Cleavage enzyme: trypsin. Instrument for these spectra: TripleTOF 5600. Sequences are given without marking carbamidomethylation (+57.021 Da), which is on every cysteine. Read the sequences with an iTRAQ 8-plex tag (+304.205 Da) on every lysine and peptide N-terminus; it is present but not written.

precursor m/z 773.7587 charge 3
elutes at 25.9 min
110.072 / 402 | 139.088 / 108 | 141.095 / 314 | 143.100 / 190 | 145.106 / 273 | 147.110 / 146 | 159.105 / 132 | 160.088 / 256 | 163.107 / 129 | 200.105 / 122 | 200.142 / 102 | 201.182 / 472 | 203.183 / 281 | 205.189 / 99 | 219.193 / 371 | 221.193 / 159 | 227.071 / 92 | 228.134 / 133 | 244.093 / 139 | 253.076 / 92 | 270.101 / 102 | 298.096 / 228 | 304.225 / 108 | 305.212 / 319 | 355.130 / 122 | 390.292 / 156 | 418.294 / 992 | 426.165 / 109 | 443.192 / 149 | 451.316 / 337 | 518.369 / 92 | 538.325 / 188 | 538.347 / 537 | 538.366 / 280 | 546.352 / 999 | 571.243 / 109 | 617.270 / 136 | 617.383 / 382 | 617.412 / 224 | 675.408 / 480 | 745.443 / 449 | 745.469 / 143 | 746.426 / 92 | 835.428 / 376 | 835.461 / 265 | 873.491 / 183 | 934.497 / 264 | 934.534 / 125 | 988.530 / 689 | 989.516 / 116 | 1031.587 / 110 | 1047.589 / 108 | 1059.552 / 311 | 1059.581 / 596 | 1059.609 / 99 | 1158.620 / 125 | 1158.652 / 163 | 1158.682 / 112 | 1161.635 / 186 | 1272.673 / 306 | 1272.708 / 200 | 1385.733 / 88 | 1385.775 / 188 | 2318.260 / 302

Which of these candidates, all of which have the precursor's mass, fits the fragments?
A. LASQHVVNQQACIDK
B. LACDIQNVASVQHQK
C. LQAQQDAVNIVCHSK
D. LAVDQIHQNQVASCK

C, namely LQAQQDAVNIVCHSK.

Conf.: 99%
Identified fragments: {"451.316": "y1", "538.347": "y2", "675.408": "y3", "835.428": "y4", "934.497": "y5", "1047.589": "y6", "1161.635": "y7", "418.294": "b1", "546.352": "b2", "617.383": "b3", "745.443": "b4", "873.491": "b5", "988.530": "b6", "1059.581": "b7", "1158.652": "b8", "1272.673": "b9", "1385.775": "b10", "390.292": "a1", "518.369": "a2", "228.134": "internal NI", "244.093": "internal QD", "270.101": "internal CH-CO", "298.096": "internal CH", "110.072": "imm(H)", "305.212": "cleaved tag"}